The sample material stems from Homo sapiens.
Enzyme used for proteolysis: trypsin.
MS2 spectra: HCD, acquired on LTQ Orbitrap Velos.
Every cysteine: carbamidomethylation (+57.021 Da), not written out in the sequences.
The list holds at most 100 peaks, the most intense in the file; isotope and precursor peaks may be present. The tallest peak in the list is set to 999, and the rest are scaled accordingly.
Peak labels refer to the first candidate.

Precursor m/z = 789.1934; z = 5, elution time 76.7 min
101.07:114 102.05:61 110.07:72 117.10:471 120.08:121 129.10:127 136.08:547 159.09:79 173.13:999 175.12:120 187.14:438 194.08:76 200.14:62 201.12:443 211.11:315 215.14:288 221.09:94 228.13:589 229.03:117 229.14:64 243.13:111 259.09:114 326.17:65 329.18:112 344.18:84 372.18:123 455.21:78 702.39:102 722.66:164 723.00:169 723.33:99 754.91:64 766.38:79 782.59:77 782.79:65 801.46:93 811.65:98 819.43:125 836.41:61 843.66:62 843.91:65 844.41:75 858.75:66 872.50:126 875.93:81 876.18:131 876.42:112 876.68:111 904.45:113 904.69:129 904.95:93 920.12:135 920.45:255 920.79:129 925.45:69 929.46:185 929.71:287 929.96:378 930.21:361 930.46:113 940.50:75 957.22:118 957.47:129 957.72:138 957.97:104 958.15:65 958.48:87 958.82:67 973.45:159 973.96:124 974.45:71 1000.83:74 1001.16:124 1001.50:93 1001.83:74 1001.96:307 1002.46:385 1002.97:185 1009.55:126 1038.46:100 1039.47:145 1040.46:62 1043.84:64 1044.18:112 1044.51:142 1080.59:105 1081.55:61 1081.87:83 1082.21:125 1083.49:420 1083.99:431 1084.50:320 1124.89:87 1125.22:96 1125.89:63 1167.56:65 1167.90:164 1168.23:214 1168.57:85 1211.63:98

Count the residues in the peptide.
The peptide is 33 residues long.

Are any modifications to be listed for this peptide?
No modifications to list.

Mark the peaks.
b2 228.13
b2-NH3 211.11
y23(3+) iso1 920.45
y29(3+) iso2 1168.23
y29(3+) iso1 1167.90
y26(3+) iso2 1044.51
y23(3+) 920.12
y23(3+) iso2 920.79
y14(2+) 819.43
y27(3+) iso2 1082.21
y25(3+) iso1 1001.16
F immonium 120.08
y1 175.12
Q immonium 101.07
y26(3+) iso1 1044.18
b3 329.18
y25(3+) iso2 1001.50
y29(3+) iso3 1168.57
y27(3+) iso1 1081.87
y16(2+) 940.50
y25(3+) 1000.83
y25(3+) iso3 1001.83
b8-NH3 925.45
y29(3+) 1167.56
y13(2+) 754.91
y26(3+) 1043.84
b2 iso1 229.14
a2 200.14
E immonium 102.05
y27(3+) 1081.55

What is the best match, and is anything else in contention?
VQTLEELEELGKEECFQNKELPRPVLEGQQSER (almost certain)

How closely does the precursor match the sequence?
Calc. m/z 789.1968, error -4.3 ppm.

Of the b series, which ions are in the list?
b2 and b3.